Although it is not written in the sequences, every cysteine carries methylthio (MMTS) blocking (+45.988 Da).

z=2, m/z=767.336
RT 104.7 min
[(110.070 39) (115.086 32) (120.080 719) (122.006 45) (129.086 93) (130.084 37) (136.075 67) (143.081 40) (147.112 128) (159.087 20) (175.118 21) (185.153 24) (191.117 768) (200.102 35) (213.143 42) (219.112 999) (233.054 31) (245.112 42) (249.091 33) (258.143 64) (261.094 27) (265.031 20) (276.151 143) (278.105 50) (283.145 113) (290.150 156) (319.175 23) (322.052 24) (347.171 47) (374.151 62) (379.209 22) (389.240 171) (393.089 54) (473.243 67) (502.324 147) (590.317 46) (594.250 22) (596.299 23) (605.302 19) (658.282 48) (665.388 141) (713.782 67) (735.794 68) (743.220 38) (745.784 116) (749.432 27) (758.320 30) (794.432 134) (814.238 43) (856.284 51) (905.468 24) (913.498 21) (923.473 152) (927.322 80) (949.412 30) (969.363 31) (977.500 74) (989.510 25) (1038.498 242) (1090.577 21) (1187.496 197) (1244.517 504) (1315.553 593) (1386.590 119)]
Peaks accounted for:
m/z 147.11: y1 +K
m/z 389.24: y3 +LE
m/z 502.32: y4 +L
m/z 665.39: y5 +Y
m/z 794.43: y6 +E
m/z 923.47: y7 +E
m/z 1038.50: y8 +D
m/z 1187.50: y9 +C
m/z 594.25: y9^2
m/z 1244.52: y10 +G
m/z 1315.55: y11 +A
m/z 658.28: y11^2
m/z 1386.59: y12 +A
m/z 219.11: b2 +FA
m/z 290.15: b3 +A
m/z 347.17: b4 +G
m/z 130.08: y1-NH3
m/z 258.14: y2-H2O
m/z 905.47: y7-H2O
m/z 191.12: a2
m/z 319.18: a4
m/z 758.32: precursor-H2O^2
m/z 115.09: int(AA-CO)
m/z 143.08: int(AA)
m/z 200.10: int(AAG)
m/z 265.03: int(CD)
m/z 322.05: int(GCD)
m/z 393.09: int(AGCD)
m/z 120.08: immonium F
m/z 136.08: immonium Y
Call: FAAGCDEEYLLEK (prob. 0.99)
Mods: only the fixed ones | Molecular formula: C67H100N14O23S2 | Monoisotopic mass: 1532.6527 Da | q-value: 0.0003 | Observed mass: 1532.657 Da

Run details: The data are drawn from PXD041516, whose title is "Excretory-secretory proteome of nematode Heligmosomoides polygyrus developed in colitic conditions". Taxon: Heligmosomoides polygyrus bakeri. L4 larvae collected 6 days post infection, cultured in vitro by sex; excretory-secretory proteins trypsin digested; LC-MS/MS on LTQ Orbitrap Elite (HCD); Mascot search against NCBInr Nematoda. The sample: material: excretory-secretory products; time: L4 stage (6 days post infection). Proteins were cut into peptides with trypsin. Measured on LTQ Orbitrap Elite.